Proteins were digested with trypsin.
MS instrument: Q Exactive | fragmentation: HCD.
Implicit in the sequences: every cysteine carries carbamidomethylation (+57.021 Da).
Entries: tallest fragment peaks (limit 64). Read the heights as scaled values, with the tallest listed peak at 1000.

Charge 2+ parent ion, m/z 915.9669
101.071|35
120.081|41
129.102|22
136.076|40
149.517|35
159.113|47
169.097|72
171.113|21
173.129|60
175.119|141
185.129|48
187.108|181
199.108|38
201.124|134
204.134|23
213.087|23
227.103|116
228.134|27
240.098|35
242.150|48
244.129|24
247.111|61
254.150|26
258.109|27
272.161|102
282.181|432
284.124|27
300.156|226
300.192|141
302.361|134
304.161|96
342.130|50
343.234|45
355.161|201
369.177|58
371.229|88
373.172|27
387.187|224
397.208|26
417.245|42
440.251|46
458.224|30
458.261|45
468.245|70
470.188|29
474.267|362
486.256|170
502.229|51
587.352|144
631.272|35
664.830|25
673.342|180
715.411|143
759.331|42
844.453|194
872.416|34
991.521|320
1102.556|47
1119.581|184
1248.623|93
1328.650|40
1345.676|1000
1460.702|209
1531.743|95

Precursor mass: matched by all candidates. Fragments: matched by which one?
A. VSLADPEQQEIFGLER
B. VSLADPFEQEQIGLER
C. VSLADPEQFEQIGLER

C, peptide VSLADPEQFEQIGLER. How many b and y ions match? 15 for A, 16 for B and 18 for C.

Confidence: very high
Explained peaks: 101.07 -> immonium Q, 120.08 -> immonium F, 159.11 -> a2+, 169.10 -> b2-H2O+, 171.11 -> internal-IG, 173.13 -> internal-SL-CO, 175.12 -> y1+, 185.13 -> internal-LA, 187.11 -> b2+, 199.11 -> internal-PE-CO, 201.12 -> internal-SL, 213.09 -> internal-DP, 227.10 -> internal-PE, 240.10 -> internal-EQ-H2O, 242.15 -> internal-QI, 254.15 -> internal-SLA-H2O, 258.11 -> internal-EQ, 272.16 -> internal-SLA, 282.18 -> b3-H2O+, 284.12 -> internal-ADP, 300.16 -> internal-LAD, 300.19 -> b3+, 304.16 -> y2+, 342.13 -> internal-DPE, 343.23 -> a4+, 355.16 -> internal-PEQ, 371.23 -> b4+, 387.19 -> internal-SLAD, 397.21 -> internal-LADP, 417.25 -> y3+, 458.26 -> a5+, 468.25 -> b5-H2O+, 470.19 -> internal-DPEQ, 474.27 -> y4+, 486.26 -> b5+, 502.23 -> internal-PEQF, 587.35 -> y5+, 631.27 -> internal-PEQFE, 664.83 -> y11-NH3++, 673.34 -> y11++, 715.41 -> y6+, 759.33 -> internal-PEQFEQ, 844.45 -> y7+, 991.52 -> y8+, 1102.56 -> y9-NH3+, 1119.58 -> y9+, 1248.62 -> y10+, 1328.65 -> y11-NH3+, 1345.68 -> y11+, 1460.70 -> y12+, 1531.74 -> y13+